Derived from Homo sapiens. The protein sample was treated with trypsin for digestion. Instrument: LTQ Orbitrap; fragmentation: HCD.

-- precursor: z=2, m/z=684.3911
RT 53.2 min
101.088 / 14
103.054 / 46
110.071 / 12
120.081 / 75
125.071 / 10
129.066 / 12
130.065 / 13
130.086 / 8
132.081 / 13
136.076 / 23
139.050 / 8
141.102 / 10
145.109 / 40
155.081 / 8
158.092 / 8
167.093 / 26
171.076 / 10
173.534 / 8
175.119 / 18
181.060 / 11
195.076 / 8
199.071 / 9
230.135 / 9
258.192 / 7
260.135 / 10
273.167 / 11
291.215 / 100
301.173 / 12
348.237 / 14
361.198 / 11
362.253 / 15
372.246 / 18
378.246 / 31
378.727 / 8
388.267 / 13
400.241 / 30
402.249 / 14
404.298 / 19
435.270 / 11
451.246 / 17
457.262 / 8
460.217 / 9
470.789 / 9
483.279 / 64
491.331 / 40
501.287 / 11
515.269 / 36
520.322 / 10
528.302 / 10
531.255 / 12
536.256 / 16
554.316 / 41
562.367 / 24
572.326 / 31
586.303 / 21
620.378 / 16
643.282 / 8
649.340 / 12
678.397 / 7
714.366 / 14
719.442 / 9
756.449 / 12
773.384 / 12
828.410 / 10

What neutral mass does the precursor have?
The calculation (m/z − 1.00728) × 2 returns 1366.768 Da.

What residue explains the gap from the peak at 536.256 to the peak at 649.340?
The difference is 113.084, which corresponds to leucine or isoleucine (L/I), residue mass 113.084.

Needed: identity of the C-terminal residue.
That is lysine (K).

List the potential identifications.
1. [iTRAQ4plex]-NYNLVESLK[iTRAQ4plex] - 99%

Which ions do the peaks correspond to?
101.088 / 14 none
103.054 / 46 none
110.071 / 12 none
120.081 / 75 none
125.071 / 10 none
129.066 / 12 none
130.065 / 13 none
130.086 / 8 none
132.081 / 13 none
136.076 / 23 imm. Y
139.050 / 8 none
141.102 / 10 none
145.109 / 40 tag ion
155.081 / 8 none
158.092 / 8 none
167.093 / 26 none
171.076 / 10 none
173.534 / 8 none
175.119 / 18 none
181.060 / 11 none
195.076 / 8 none
199.071 / 9 none
230.135 / 9 none
258.192 / 7 none
260.135 / 10 none
273.167 / 11 none
291.215 / 100 y1
301.173 / 12 none
348.237 / 14 none
361.198 / 11 none
362.253 / 15 none
372.246 / 18 none
378.246 / 31 none
378.727 / 8 none
388.267 / 13 none
400.241 / 30 none
402.249 / 14 none
404.298 / 19 y2
435.270 / 11 none
451.246 / 17 none
457.262 / 8 none
460.217 / 9 none
470.789 / 9 none
483.279 / 64 none
491.331 / 40 y3
501.287 / 11 none
515.269 / 36 none
520.322 / 10 none
528.302 / 10 none
531.255 / 12 none
536.256 / 16 b3
554.316 / 41 none
562.367 / 24 none
572.326 / 31 none
586.303 / 21 none
620.378 / 16 y4
643.282 / 8 none
649.340 / 12 b4
678.397 / 7 none
714.366 / 14 none
719.442 / 9 y5
756.449 / 12 none
773.384 / 12 none
828.410 / 10 none

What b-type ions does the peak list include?
b3 and b4.

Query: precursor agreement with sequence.
The error is -1.7 ppm relative to the theoretical m/z of 684.3923.